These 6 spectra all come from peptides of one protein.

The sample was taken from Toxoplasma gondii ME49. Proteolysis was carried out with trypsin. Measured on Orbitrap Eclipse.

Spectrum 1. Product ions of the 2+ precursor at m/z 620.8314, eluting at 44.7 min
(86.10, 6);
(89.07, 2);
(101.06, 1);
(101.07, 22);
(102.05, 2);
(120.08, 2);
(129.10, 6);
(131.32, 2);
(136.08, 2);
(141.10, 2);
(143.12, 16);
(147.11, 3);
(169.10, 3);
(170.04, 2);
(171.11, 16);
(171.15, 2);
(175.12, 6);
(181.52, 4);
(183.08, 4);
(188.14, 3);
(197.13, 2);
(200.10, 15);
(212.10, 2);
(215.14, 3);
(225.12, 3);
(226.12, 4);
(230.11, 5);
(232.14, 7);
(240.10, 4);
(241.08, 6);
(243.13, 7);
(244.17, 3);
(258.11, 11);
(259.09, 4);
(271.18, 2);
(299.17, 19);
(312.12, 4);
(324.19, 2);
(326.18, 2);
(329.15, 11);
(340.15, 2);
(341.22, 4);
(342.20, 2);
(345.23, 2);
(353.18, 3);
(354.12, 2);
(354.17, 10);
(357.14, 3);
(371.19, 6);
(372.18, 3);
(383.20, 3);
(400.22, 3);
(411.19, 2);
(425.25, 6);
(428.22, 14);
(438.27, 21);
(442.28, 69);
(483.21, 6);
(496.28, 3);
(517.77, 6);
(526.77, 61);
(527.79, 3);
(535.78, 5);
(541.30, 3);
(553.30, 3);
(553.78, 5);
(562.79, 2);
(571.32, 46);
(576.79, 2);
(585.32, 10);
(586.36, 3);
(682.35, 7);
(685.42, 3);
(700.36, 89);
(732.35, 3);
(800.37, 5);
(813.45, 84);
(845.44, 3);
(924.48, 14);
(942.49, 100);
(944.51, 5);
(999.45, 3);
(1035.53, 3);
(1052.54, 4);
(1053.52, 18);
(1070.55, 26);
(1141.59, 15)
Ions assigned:
175.12 y1+
232.14 y2+
345.23 y3+
442.28 y4+
571.32 y5+
700.36 y6+
813.45 y7+
942.49 y8+
1070.55 y9+
535.78 y9++
1141.59 y10+
171.11 b2+
299.17 b3+
428.22 b4+
541.30 b5+
425.25 y4-NH3+
682.35 y6-H2O+
924.48 y8-H2O+
1052.54 y9-H2O+
1053.52 y9-NH3+
526.77 y9-H2O++
562.79 y10-NH3++
411.19 b4-NH3+
143.12 a2+
271.18 a3+
400.22 a4+
200.10 internal AQ
215.14 internal EL-CO
225.12 internal EL-H2O
230.11 internal QE-CO
240.10 internal QE-H2O
241.08 internal EE-H2O
243.13 internal EL
258.11 internal QE
259.09 internal EE
329.15 internal AQE
353.18 internal QEL-H2O
371.19 internal QEL
86.10 immonium L/I
101.07 immonium Q
102.05 immonium E
Best match: VAQELEEPLGR (0.99)

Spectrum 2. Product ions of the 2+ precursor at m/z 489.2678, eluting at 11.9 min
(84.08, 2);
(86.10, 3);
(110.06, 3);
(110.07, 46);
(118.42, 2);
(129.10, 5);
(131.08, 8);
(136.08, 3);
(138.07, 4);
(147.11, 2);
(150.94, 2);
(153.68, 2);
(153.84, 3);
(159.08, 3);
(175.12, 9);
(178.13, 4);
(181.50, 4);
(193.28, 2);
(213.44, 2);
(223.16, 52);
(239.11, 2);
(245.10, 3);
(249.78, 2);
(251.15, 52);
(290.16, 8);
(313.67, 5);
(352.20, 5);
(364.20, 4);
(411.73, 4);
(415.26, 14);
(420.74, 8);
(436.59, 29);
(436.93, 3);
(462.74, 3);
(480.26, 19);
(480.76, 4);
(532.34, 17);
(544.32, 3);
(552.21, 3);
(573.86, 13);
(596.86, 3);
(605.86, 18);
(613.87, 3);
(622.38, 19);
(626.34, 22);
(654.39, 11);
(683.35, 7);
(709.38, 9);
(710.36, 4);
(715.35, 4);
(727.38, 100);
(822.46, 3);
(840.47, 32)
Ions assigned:
175.12 y1+
626.34 y5+
313.67 y5++
727.38 y6+
364.20 y6++
840.47 y7+
420.74 y7++
251.15 b2+
352.20 b3+
709.38 y6-H2O+
710.36 y6-NH3+
822.46 y7-H2O+
411.73 y7-H2O++
223.16 a2+
480.26 parent-H2O++
480.76 parent-NH3++
239.11 internal TH
86.10 immonium L/I
110.07 immonium H
Best match: HLTHSLNR (0.98)

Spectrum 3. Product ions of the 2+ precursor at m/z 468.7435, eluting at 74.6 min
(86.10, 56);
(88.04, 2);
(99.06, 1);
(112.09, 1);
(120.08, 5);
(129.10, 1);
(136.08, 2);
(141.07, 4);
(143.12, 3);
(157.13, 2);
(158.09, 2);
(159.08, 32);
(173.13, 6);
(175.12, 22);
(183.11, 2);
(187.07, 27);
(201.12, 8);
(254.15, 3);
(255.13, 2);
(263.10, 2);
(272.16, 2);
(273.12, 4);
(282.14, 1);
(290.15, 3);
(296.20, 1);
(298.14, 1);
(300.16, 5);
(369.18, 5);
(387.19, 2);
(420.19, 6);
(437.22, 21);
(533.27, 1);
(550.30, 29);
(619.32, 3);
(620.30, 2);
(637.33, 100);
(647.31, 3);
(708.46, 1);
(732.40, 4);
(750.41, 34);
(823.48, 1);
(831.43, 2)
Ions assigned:
175.12 y1+
290.15 y2+
437.22 y3+
550.30 y4+
637.33 y5+
750.41 y6+
187.07 b2+
300.16 b3+
387.19 b4+
158.09 y1-NH3+
273.12 y2-NH3+
420.19 y3-NH3+
533.27 y4-NH3+
619.32 y5-H2O+
620.30 y5-NH3+
732.40 y6-H2O+
282.14 b3-H2O+
369.18 b4-H2O+
88.04 a1+
159.08 a2+
272.16 a3+
173.13 internal LS-CO
183.11 internal LS-H2O
201.12 internal LS
263.10 internal FD
86.10 immonium L/I
112.09 immonium R-NH3
120.08 immonium F
Best match: DALSLFDR (0.99)

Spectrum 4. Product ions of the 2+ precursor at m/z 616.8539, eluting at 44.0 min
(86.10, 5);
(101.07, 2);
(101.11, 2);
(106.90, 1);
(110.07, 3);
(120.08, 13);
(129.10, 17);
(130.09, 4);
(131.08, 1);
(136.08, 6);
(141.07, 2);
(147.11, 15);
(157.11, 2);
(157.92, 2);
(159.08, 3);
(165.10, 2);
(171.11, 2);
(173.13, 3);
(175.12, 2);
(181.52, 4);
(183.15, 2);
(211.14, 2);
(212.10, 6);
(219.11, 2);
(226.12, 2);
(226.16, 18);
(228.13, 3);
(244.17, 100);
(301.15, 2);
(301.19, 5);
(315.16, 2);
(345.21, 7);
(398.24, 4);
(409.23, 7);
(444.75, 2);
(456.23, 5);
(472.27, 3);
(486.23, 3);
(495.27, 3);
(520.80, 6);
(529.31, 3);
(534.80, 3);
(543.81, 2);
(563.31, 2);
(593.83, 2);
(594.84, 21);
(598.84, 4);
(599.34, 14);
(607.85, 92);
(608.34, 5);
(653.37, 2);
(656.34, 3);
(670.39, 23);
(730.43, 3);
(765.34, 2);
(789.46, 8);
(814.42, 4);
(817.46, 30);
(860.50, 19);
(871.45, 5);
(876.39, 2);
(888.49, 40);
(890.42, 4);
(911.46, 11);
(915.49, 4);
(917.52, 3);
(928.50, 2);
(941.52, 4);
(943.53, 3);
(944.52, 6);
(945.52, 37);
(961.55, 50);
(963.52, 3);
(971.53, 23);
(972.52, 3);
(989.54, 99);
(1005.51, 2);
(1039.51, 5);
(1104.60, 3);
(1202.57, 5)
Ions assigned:
147.11 y1+
244.17 y2+
345.21 y3+
563.31 y5+
963.52 y9+
599.34 b5+
670.39 b6+
817.46 b7+
409.23 b7++
888.49 b8+
444.75 b8++
989.54 b9+
495.27 b9++
543.81 b10++
129.10 y1-H2O+
130.09 y1-NH3+
226.16 y2-H2O+
398.24 y4-H2O+
653.37 b6-NH3+
971.53 b9-H2O+
972.52 b9-NH3+
534.80 b10-H2O++
789.46 a7+
860.50 a8+
961.55 a9+
607.85 parent-H2O++
608.34 parent-NH3++
219.11 internal AF
86.10 immonium L/I
101.11 immonium K
120.08 immonium F
Best match: RLLSEAFATPK (0.99)

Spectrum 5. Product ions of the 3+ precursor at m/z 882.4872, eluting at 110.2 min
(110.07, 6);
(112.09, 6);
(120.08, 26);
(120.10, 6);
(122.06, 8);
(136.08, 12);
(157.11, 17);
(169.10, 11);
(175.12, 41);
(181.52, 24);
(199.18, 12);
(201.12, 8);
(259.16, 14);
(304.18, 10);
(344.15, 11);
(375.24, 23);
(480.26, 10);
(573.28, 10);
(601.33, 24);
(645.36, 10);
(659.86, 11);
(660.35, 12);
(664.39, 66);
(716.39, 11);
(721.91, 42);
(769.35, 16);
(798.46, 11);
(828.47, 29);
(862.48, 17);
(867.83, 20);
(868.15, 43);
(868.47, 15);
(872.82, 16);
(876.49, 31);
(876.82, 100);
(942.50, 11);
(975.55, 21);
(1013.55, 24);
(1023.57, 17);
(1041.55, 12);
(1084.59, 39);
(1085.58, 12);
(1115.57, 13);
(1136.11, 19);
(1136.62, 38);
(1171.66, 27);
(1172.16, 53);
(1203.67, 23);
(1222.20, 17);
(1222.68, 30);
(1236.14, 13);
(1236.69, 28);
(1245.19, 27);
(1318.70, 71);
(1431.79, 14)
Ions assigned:
175.12 y1+
375.24 y3+
601.33 y5+
480.26 y8++
664.39 y12++
721.91 y13++
1171.66 y21++
1245.19 y22++
304.18 b2+
201.12 b3++
828.47 b7+
975.55 b8+
1203.67 b10+
1318.70 b11+
1431.79 b12+
716.39 b12++
1136.11 b20++
157.11 y1-H2O+
942.50 y8-NH3+
1013.55 y9-NH3+
1084.59 y10-NH3+
1236.69 y22-NH3++
876.49 parent-H2O+++
876.82 parent-NH3+++
344.15 internal LDD
112.09 immonium R-NH3
120.08 immonium F
1136.62 b20++ isotope
1172.16 y21++ isotope
Best match: RFPVQSLFLDDLLAATTRPESLR (0.99)

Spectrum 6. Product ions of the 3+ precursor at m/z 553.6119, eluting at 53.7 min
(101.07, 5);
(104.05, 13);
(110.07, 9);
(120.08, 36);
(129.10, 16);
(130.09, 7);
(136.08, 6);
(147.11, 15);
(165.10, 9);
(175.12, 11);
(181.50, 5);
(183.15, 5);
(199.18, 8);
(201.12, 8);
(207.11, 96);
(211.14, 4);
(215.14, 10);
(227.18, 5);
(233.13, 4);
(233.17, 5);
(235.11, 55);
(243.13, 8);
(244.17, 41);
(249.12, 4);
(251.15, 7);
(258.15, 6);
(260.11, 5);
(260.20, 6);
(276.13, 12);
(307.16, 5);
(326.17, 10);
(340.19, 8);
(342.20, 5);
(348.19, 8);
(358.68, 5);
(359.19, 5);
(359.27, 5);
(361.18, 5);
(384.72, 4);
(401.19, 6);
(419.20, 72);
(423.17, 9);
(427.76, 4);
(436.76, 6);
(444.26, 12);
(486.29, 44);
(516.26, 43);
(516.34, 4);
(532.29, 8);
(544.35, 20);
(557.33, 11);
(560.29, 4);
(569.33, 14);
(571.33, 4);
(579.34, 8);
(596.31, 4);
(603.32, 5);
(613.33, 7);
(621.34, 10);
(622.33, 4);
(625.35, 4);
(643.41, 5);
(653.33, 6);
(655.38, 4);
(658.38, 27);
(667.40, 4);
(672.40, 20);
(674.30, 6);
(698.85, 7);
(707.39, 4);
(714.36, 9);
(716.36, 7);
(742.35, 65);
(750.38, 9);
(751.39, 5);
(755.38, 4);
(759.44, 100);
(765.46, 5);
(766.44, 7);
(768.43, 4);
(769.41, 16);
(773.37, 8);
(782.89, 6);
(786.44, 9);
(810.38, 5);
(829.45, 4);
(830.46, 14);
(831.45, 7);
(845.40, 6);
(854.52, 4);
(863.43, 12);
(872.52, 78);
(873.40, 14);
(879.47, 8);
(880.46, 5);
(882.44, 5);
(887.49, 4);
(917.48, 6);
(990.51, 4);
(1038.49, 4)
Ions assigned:
147.11 y1+
486.29 y4+
557.33 y5+
658.38 y6+
786.44 y7+
917.48 y8+
419.20 b3+
516.26 b4+
307.16 b5++
742.35 b6+
873.40 b7+
129.10 y1-H2O+
130.09 y1-NH3+
258.15 y2-H2O+
768.43 y7-H2O+
769.41 y7-NH3+
384.72 y7-H2O++
714.36 a6+
845.40 a7+
340.19 internal PLE
101.07 immonium Q
104.05 immonium M
120.08 immonium F
Best match: RFDPPEMQTAPLEK (0.99)
Apparently also in the isolation window: ILDVVGAGPEGAPAHVR (3+, m/z 553.31): y1+ 175.12, b2+ 227.18, b3+ 342.20, y5+ 579.34, y7+ 707.39, y10+ 990.51

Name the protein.
Helicase associated domain (Ha2) protein (TGME49_318440, A0A125YMN8).